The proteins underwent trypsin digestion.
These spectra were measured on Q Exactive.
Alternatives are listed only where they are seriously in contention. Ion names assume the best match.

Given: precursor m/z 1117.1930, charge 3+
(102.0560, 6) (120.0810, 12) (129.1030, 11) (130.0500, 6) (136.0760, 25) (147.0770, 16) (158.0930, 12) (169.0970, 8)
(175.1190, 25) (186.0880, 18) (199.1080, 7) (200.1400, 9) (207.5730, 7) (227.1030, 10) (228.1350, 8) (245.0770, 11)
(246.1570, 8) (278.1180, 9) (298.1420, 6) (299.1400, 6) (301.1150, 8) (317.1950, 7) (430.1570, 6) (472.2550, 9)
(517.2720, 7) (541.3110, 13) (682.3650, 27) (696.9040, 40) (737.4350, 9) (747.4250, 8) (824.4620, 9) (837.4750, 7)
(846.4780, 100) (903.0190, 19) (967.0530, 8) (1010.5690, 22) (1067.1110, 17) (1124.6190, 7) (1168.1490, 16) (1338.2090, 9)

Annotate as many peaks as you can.
846.4780: y16^2, 696.9040: y13^2, 175.1190: y1, 1010.5690: y19^2, 903.0190: y17^2, 186.0880: b2, 1067.1110: y20^2, 1168.1490: y22^2, 541.3110: y10^2, 158.0930: a2, 245.0770: internal-DE, 1338.2090: y26-H3PO4^2, 737.4350: y7, 967.0530: y18^2, 301.1150: b3, 747.4250: y14^2, 837.4750: y16-H2O^2, 199.1080: internal-PT, 1124.6190: y21^2, 102.0560: immonium E, 430.1570: b4

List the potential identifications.
NADEM(+15.99)GDS(+79.97)VSDLSQLPTTPTISTRPGPTPLR
Confidence: good
Runners-up: NADEM(+15.99)GDSVS(+79.97)DLSQLPTTPTISTRPGPTPLR, speculative

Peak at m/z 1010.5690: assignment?
m/z 1010.5690 is due to y19^2, that is, the last 19 residues (SQLPTTPTISTRPGPTPLR), charge 2+.